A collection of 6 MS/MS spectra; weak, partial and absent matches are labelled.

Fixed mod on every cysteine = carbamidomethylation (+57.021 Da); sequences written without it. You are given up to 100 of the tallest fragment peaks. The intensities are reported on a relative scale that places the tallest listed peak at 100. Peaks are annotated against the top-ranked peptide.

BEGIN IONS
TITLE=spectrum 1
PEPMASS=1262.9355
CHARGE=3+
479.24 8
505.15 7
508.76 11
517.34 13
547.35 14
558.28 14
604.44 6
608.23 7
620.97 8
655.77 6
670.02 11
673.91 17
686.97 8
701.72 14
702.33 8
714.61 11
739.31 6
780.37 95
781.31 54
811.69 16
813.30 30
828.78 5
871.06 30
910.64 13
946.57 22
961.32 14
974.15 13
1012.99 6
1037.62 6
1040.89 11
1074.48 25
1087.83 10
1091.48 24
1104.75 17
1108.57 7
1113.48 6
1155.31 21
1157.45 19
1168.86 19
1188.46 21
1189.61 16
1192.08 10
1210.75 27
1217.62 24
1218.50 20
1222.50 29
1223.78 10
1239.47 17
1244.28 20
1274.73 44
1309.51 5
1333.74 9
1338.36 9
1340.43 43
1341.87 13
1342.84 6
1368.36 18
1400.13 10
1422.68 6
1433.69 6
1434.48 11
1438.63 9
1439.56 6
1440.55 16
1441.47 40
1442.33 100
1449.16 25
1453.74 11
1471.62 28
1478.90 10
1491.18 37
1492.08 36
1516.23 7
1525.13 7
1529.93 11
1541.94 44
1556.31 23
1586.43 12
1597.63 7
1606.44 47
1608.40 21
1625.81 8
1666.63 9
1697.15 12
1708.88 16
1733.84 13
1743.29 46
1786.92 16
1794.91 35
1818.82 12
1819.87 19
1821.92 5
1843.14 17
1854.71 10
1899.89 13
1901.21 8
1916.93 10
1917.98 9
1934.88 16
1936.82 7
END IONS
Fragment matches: y7 780.37, y13 1338.36, y13^2+ 670.02, y14 1453.74, y16 1625.81, y17^2+ 871.06, y20^2+ 1040.89, y22^2+ 1155.31, y27^2+ 1441.47, y29^2+ 1541.94, y30^2+ 1606.44, y33^2+ 1794.91, b11 1222.50, b13 1478.90, b16 1819.87, b33^2+ 1743.29, b5-18 558.28, b10-18 1091.48, b33-18^2+ 1733.84, y23^3+ or y16^2+ 813.30, y7 isotope 781.31
ID: TPDYVQ[Deamidated]VTGFIQQDLINIDATDSGGELDPHGADQR - 70%; alternatively TPDYVQVTGFIQ[Deamidated]QDLINIDATDSGGELDPHGADQR - 15%; alternatively TPDYVQVTGFIQQ[Deamidated]DLINIDATDSGGELDPHGADQR - 5%
Same sequence; the site is what is uncertain.

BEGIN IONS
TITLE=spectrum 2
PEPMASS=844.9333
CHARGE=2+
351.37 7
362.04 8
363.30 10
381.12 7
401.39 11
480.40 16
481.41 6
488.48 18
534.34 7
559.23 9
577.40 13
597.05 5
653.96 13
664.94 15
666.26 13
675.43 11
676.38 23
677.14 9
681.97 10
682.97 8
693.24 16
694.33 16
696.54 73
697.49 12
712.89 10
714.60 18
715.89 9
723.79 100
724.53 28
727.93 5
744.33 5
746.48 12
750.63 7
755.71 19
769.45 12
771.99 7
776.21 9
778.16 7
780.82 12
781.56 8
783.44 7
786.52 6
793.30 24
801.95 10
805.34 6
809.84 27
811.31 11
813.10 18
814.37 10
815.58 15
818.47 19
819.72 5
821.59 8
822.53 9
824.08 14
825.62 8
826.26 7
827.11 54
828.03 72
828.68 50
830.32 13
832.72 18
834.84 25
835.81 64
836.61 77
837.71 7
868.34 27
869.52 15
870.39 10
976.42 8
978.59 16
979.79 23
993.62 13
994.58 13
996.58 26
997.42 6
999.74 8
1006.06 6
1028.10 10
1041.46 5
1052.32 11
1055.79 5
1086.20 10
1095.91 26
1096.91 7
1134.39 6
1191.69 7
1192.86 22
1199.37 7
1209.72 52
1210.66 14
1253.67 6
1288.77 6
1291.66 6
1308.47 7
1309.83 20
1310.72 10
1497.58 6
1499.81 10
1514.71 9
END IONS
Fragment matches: y3 401.39, y4 488.48, y5 559.23, y6 696.54, y9 996.58, y10 1095.91, y11 1209.72, y13^2+ 723.79, b3 381.12, b4 480.40, b6 693.24, b7 821.59, b9 993.62, b12 1288.77, b14 1514.71, y9-18 978.59, y11-18 1191.69, y12-17 1291.66, b3-18 363.30, b5-17 577.40, b6-18 675.43, b6-17 676.38, b9-17 976.42, precursor-18^2+ 835.81, b4 isotope 481.41, y6 isotope 697.49, y9 isotope 997.42, y10 isotope 1096.91, y11 isotope 1210.66
ID: NQ[Deamidated]HVNVQGDHASIIR - 60%; alternatively N[Deamidated]QHVNVQGDHASIIR - 35%
Same sequence; the site is what is uncertain.

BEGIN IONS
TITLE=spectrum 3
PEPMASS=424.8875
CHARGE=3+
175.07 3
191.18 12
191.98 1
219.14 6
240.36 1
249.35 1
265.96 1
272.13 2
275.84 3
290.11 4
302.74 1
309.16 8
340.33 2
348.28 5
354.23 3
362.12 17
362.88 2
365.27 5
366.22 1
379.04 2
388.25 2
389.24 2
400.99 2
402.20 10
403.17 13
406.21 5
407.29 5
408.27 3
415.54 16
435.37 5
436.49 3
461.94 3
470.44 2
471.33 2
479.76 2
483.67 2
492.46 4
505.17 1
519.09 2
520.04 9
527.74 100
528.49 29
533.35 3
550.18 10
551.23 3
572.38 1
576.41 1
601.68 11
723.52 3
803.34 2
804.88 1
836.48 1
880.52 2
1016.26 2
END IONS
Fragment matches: y1 175.07, y2 290.11, y3 403.17, y4 550.18, y7^2+ 402.20, y9^2+ 527.74, y10^2+ 601.68, b2 219.14, b7 723.52, b7^2+ 362.12, b9^2+ 492.46, y2-18 272.13, a2 191.18, y4 isotope 551.23
ID: AFNHPGVFLDR - 99%

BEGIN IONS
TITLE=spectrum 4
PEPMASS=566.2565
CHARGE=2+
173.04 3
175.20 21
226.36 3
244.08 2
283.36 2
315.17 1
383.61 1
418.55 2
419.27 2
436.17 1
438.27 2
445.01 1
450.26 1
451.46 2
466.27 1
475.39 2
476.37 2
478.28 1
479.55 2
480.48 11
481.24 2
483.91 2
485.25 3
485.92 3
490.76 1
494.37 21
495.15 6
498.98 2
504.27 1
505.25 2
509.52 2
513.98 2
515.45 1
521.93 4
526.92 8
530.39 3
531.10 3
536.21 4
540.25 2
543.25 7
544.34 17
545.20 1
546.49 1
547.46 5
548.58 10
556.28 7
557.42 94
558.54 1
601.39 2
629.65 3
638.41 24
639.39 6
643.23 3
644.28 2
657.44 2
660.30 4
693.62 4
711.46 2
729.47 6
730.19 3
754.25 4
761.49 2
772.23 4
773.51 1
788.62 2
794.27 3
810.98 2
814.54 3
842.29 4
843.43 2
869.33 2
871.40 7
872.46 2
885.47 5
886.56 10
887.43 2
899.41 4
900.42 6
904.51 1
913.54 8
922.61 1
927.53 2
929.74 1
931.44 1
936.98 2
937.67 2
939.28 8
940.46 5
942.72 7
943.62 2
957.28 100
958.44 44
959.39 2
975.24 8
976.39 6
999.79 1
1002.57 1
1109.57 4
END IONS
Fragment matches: y1 175.20, y5 638.41, y8^2+ 480.48, b2 173.04, b5 494.37, b6 657.44, b9 957.28, y7-17 871.40, precursor-18^2+ 557.42, y7-17 isotope 872.46, b9 isotope 958.44
ID: ATAVEYGQDR, carrying a sodium ion in place of a proton (+21.982 Da) at an undetermined site - 90%

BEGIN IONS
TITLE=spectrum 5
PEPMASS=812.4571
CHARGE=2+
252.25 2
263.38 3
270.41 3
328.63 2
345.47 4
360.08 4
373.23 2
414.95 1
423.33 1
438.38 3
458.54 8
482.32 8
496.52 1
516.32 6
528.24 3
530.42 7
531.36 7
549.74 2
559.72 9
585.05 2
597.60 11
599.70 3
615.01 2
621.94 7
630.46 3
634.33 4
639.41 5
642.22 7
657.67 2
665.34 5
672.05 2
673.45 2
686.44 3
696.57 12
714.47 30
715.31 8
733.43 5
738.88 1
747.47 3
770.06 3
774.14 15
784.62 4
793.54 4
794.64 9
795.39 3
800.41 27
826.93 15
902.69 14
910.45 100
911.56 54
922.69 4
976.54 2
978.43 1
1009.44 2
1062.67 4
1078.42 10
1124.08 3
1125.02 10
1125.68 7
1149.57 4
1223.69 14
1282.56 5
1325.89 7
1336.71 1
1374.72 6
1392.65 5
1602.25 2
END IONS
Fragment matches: y3 345.47, y4 458.54, y12 1223.69, y14^2+ 733.43, b14 1392.65, y6-18 639.41, b5-18 482.32, b8-18 793.54, b11-17 1078.42, b12-17 1149.57, b14-18 1374.72, a4 373.23, a7 686.44, y7-18 or b7-18 696.57, y7 or b7 714.47, y9 or b9 910.45
ID: TGQ[Deamidated]IVDVPVGQALLGR - 98%

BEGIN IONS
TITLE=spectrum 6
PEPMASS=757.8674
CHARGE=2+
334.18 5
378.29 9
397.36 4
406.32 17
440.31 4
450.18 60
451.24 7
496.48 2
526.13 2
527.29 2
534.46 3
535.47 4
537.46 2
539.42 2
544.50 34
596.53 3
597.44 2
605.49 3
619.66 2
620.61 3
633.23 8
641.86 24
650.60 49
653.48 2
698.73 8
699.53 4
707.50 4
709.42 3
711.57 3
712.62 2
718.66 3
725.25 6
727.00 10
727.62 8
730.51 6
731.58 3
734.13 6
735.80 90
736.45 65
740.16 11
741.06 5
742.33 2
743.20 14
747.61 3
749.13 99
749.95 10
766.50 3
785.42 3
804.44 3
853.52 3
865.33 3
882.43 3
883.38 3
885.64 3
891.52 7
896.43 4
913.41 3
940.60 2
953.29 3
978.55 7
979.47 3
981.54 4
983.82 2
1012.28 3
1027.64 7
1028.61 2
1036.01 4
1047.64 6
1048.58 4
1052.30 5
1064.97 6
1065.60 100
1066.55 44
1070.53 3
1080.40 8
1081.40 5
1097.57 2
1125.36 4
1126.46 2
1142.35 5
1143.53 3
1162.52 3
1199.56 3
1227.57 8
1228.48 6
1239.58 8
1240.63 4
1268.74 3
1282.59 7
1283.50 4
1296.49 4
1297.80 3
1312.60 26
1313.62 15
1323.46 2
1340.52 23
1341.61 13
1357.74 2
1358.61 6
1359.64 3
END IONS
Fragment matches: y4 534.46, y7 804.44, y8 891.52, y9 978.55, y10 1065.60, y12^2+ 650.60, b4 450.18, b9 882.43, b11 1080.40, b12 1227.57, b13 1340.52, y10-18 1047.64, y12-17 1282.59, b9-17 865.33, a13 1312.60, precursor-18^2+ 749.13, b4 isotope 451.24, y9 isotope 979.47, y10 isotope 1066.55, b11 isotope 1081.40, b12 isotope 1228.48, y12-17 isotope 1283.50, b13 isotope 1341.61
ID: TNPDSSSGNVVFLR with a sodium ion in place of a proton (+21.982 Da); the site is not settled - 90%

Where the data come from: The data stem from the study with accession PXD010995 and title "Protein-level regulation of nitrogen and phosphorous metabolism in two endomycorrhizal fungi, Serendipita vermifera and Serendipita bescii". Sample origin: Serendipita vermifera MAFF 305830. The study characterises how two endomycorrhizal Serendipitaceae fungi, Serendipita vermifera and Serendipita bescii, respond at the protein level to nitrogen or phosphorus starvation in vitro. Each fungus was grown in control, nitrogen-starved and phosphorus-starved conditions in biological triplicate, and the culture supernatant proteome was profiled, mostly with duplicate injections. Digestion was done with trypsin. Fragment m/z values are accurate only to about 0.5.